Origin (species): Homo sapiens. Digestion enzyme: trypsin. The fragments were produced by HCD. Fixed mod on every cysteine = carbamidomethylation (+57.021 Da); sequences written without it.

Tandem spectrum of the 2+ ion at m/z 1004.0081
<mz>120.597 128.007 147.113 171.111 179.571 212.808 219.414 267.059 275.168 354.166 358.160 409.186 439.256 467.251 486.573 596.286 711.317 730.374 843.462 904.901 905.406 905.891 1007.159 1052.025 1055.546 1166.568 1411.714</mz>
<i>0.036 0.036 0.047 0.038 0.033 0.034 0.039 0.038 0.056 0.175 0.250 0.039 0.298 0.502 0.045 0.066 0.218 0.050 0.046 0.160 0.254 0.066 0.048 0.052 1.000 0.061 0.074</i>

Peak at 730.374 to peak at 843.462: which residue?
The peaks are 113.088 apart, matching leucine or isoleucine (L/I) with residue mass 113.084.

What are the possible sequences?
{"[Gln->pyro-Glu]-QELIEDLQPDINQNVQK": 0.99}

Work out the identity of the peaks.
147.11 (y1), 275.17 (y2), 354.17 (b3), 358.16 (int IED), 439.26 (a4), 467.25 (b4), 596.29 (b5), 711.32 (b6), 730.37 (y6), 843.46 (y7), 1055.55 (y9), 1166.57 (y10-NH3), 1411.71 (y12)

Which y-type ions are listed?
y1, y2, y6, y7, y9 and y12.

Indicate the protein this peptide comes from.
Protein Hook homolog 1 (HOOK1, Q9UJC3), residues 568 to 584.

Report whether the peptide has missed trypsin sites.
None.